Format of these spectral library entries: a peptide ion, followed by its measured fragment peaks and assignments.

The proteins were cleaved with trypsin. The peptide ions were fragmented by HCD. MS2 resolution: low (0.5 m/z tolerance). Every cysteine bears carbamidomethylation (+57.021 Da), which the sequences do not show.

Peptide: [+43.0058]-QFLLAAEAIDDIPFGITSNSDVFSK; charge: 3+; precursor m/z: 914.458
- 1399.55:287 = y13+ M+1
- 1398.62:522 = y13+
- 1381.50:78 = y13-NH3+
- 1302.46:93 = y12+ M+1
- 1301.59:109 = y12+
- 1261.34:76
- 1155.53:105
- 1154.50:350 = y11+
- 1145.47:166
- 1097.45:103 = y10+
- 1018.43:88
- 985.39:84 = y9+ M+1
- 984.37:339 = y9+
- 920.37:96
- 919.38:89 = y17-NH3++ or y17-H2O++
- 884.35:131
- 883.52:86
- 883.19:83
- 817.55:101
- 808.19:83
- 796.29:201 = y7+
- 786.28:83
- 777.23:112
- 728.19:85
- 699.99:74 = y13++
- 688.25:90 = b6+ M+1
- 687.29:168 = b6+
- 682.17:103 = y6+
- 651.26:70 = y12++
- 641.26:73
- 618.27:90
- 616.31:278 = b5+
- 615.13:72
- 604.10:93
- 603.30:82
- 569.16:98
- 546.22:141
- 545.78:100
- 545.20:555 = b4+
- 516.18:72
- 505.05:79
- 498.12:82
- 480.24:136 = y4+
- 433.18:92 = b3+ M+1
- 432.15:706 = b3+
- 415.18:263 = b3-NH3+
- 411.03:77
- 387.18:317
- 381.10:136 = y3+
- 344.06:166
- 319.05:1000 = b2+
- 302.15:267
- 299.02:74
- 274.20:88
- 272.09:169
- 261.05:74
- 257.01:98
- 217.05:330 = y2-NH3+ or b3++
- 201.21:96
- 184.99:76
- 173.07:86
- 172.02:408 = b1+
- 156.93:92
- 143.99:97 = a1+
Confidence: high

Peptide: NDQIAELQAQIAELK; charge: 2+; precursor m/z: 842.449
- 1651.79:284
- 1650.87:242
- 1214.57:677
- 1213.67:554 = y11+
- 1212.71:244
- 1087.52:245
- 1086.64:431
- 1085.50:1000
- 1084.52:750
- 1013.76:330 = y9+
- 1010.98:230
- 900.29:299 = y8+
- 888.43:362
- 883.45:311
- 791.27:277
- 781.43:264
- 772.38:242 = y7+
- 755.14:235
- 737.32:304
- 666.30:490
- 626.31:247
- 589.18:348
- 567.09:300
- 550.23:260
- 540.08:259
- 516.24:247
- 513.11:262
- 499.37:330
- 496.21:234
- 482.07:304
- 480.97:317
- 470.02:232
- 461.35:263
- 460.21:279 = y4+
- 442.23:970
- 437.12:237
- 427.93:268
- 425.12:411
- 424.18:317
- 414.09:261
- 398.26:231
- 387.05:400 = y7++
- 371.04:306
- 370.14:248
- 358.01:941 = b3+
- 357.14:317
- 343.06:639
- 341.06:692 = b3-NH3+
- 340.13:350 = b3-H2O+
- 339.01:254
- 333.97:254
- 315.12:252
- 297.99:317
- 295.99:320
- 293.04:552
- 268.20:344
- 241.98:289
- 230.03:532 = b2+
- 214.16:277
- 197.20:269
- 187.05:373
- 185.09:779
- 168.98:280
- 157.02:526
Confidence: very high